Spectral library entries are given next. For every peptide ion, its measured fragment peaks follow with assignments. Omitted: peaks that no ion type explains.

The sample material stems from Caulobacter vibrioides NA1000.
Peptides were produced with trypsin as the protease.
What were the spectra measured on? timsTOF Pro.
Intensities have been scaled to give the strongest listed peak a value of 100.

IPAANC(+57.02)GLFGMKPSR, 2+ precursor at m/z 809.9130
359.208 16 y3
467.260 4 b5
618.336 4 y5
633.805 9 y11 2+
670.329 5 b13-H2O 2+
675.359 14 y6
704.842 6 y13 2+
744.868 7 y14-NH3 2+
753.368 12 y14 2+
822.428 5 y7
944.470 3 b9
992.537 4 y9
1618.824 100 parent
Probability correct: 0.99

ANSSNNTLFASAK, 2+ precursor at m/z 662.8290
305.182 45 y3
360.150 12 b4
376.220 42 y4
505.277 12 y5-H2O
518.268 11 y10-NH3 2+
523.286 100 y5
561.287 22 y11-H2O 2+
561.768 11 y11-NH3 2+
636.370 55 y6
719.409 12 y7-H2O
737.422 69 y7
834.433 10 y8-NH3
851.464 83 y8
948.486 39 y9-NH3
965.503 55 y9
1052.538 23 y10
Probability correct: 0.99